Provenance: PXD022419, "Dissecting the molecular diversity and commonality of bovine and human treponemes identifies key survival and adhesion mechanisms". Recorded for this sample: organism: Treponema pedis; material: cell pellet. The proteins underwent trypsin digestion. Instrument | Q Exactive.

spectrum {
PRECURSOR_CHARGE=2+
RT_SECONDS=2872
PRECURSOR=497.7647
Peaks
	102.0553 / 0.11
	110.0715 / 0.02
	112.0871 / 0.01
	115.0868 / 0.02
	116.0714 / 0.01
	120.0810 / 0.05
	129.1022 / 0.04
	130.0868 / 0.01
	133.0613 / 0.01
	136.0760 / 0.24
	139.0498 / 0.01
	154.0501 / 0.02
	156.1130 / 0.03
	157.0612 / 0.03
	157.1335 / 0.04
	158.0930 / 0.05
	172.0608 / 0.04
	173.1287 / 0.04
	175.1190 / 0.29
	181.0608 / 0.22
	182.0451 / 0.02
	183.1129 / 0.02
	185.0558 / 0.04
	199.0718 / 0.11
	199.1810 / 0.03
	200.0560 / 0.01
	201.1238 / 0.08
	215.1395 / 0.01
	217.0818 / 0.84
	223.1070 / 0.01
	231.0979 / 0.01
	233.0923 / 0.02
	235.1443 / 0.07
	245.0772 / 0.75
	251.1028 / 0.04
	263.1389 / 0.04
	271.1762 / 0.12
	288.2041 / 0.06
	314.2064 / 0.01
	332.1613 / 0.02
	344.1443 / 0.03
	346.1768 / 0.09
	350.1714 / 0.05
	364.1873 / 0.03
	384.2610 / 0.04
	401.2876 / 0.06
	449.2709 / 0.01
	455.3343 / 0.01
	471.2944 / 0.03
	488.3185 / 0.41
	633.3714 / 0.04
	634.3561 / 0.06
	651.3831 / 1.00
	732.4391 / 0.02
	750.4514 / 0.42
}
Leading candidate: DEVYSLLR [confident, 99%]
Mods: none
Matched intensity: 86%
Bonds covered: 6 of 7
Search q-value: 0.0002
Residues the ladder does not order: D1-E2
Peak labels: immonium E (102.0553); immonium R-NH3 (112.0871); immonium Y (136.0760); y1-NH3 (158.0930); internal-SL-CO (173.1287); y1 (175.1190); internal-SL-H2O (183.1129); internal-SL (201.1238); a2 (217.0818); internal-YS-CO (223.1070); internal-YS-H2O (233.0923); internal-VY-CO (235.1443); b2 (245.0772); internal-YS (251.1028); internal-VY (263.1389); y2-NH3 (271.1762); y2 (288.2041); internal-SLL (314.2064); internal-VYS-H2O (332.1613); b3 (344.1443); internal-YSL-H2O (346.1768); internal-VYS (350.1714); internal-YSL (364.1873); y3-NH3 (384.2610); y3 (401.2876); y4-NH3 (471.2944); y4 (488.3185); y5-H2O (633.3714); y5-NH3 (634.3561); y5 (651.3831); y6-H2O (732.4391); y6 (750.4514)